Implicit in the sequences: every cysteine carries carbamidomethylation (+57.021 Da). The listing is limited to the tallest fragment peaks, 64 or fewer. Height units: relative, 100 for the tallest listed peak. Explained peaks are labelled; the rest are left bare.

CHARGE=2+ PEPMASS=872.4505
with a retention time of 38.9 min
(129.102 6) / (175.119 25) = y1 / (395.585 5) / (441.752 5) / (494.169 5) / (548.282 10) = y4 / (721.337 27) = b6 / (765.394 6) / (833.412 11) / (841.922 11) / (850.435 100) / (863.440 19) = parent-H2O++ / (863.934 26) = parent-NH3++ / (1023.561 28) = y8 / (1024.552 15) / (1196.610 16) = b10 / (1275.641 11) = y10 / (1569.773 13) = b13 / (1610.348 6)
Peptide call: TPNRHDYALKPFER (confidence 90%)
Mass error: +0.7 ppm
Explained intensity: 51%
Bonds covered: 4 of 13
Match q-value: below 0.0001
From protein: Phosphopentomutase (deoB, A0ABN3ZCT4)
Location: 211-224
Species: Bacillus atrophaeus
Precursor neutral mass: 1742.886 Da

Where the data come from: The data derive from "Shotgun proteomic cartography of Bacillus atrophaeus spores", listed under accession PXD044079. Sample: Bacillus atrophaeus ATCC 9372. Sample details: strain: ATCC 9372; material: spores; extract: SDS-PAGE single band, trypsin digest. Enzyme used for proteolysis: trypsin. Which instrument? Q Exactive HF.